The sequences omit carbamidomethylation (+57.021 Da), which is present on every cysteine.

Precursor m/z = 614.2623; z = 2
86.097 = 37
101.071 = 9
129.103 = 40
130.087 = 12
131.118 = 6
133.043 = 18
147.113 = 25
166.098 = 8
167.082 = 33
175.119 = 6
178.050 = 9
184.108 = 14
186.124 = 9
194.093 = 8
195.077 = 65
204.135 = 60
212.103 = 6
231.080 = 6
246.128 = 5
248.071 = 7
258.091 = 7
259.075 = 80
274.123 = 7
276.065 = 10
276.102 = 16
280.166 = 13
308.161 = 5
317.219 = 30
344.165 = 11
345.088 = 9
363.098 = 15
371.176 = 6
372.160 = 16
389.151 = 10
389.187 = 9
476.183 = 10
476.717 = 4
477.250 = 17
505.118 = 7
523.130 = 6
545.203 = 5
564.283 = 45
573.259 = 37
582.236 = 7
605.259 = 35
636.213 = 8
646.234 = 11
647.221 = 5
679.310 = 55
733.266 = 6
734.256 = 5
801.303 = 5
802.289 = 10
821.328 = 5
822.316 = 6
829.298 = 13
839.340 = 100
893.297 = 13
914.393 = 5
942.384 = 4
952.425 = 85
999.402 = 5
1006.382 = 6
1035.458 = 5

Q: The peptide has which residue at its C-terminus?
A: K (lysine).

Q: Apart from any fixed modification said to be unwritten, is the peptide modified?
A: Yes, report oxidation on M2.

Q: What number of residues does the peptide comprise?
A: The peptide has 10 residues.

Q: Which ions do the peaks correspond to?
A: 147.11 [y1+ +K] | 204.14 [y2+ +G] | 317.22 [y3+ +L] | 477.25 [y4+ +C] | 564.28 [y5+ +S] | 679.31 [y6+ +D] | 839.34 [y7+ +C] | 952.43 [y8+ +L] | 476.72 [y8++] | 276.10 [b2+ +QM(+15.99)] | 389.19 [b3+ +L] | 129.10 [y1-H2O+] | 130.09 [y1-NH3+] | 186.12 [y2-H2O+] | 821.33 [y7-H2O+] | 822.32 [y7-NH3+] | 1035.46 [y9-CH4SO+] | 212.10 [b2-CH4SO+] | 258.09 [b2-H2O+] | 259.08 [b2-NH3+] | 371.18 [b3-H2O+] | 372.16 [b3-NH3+] | 646.23 [b5-H2O+] | 647.22 [b5-NH3+] | 733.27 [b6-H2O+] | 734.26 [b6-NH3+] | 893.30 [b7-H2O+] | 1006.38 [b8-H2O+] | 101.07 [a1+] | 605.26 [prec-H2O++] | 246.13 [internal LC-CO] | 248.07 [internal SC] | 274.12 [internal LC] | 276.07 [internal CD] | 345.09 [internal CDS-H2O] | 363.10 [internal CDS] | 389.15 [internal LCD] | 476.18 [internal LCDS] | 523.13 [internal CDSC] | 86.10 [immonium L/I] | 133.04 [immonium C(cam)]

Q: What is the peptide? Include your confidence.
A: QM(+15.99)LCDSCLGK 99%

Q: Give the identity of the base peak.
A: m/z 839.340, ion y7+, the last 7 residues (CDSCLGK), charge 1+.

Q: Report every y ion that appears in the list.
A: y1, y2, y3, y4, y5, y6, y7 and y8.